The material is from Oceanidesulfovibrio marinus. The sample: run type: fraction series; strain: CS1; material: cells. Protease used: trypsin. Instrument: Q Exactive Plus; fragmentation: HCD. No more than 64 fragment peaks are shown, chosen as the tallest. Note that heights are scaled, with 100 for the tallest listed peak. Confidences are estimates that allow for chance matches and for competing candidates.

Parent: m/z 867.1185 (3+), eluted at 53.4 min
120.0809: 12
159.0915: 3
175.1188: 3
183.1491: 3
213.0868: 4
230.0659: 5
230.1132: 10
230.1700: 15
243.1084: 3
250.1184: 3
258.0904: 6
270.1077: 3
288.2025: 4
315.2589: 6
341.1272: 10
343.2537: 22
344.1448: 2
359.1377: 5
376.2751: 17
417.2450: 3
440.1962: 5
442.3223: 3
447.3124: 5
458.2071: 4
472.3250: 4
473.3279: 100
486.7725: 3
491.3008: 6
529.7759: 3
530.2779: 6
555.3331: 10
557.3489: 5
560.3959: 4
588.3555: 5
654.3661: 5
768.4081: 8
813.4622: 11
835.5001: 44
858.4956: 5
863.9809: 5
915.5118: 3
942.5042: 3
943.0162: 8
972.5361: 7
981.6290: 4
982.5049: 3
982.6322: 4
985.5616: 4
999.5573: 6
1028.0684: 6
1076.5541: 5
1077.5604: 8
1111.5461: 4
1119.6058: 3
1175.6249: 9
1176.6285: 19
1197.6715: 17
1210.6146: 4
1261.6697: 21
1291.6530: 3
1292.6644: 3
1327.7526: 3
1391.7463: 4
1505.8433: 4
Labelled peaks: 376.2751 y1 | 491.3008 y2 | 654.3661 y3 | 768.4081 y4 | 982.5049 y6 | 1111.5461 y7 | 1210.6146 y8 | 442.3223 b2 | 557.3489 b3 | 858.4956 b6 | 915.5118 b7 | 972.5361 b8 | 1119.6058 b9 | 1292.6644 y9-NH3 | 120.0809 imm. F | 230.1700 whole tag
Likeliest peptide: [+229.1629]-VIDGPFGGFNGVVEDVNYDK[+229.1629], almost certain
Modifications: a TMT 6/10/11-plex tag on the N-terminus and a TMT 6/10/11-plex tag on K20 | Chemical formula: C113[13C]8H181N25[15N]2O36 | Monoisotopic mass: 2598.3372 Da | Error: -1.3 ppm | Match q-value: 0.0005 | Protein match: Transcription termination/antitermination protein NusG (nusG, A0A6P1ZHB7) | Position in protein: 154-173 | Measured neutral mass: 2598.334 Da
Looks chimeric with: [+229.1629]-LPDM[+15.9949]AFIIDPK[+229.1629], charge 2, m/z 867.50; its peaks: 473.3279 y2 | 555.3331 b3 | 588.3555 y3 | 1261.6697 b9 | 1391.7463 y10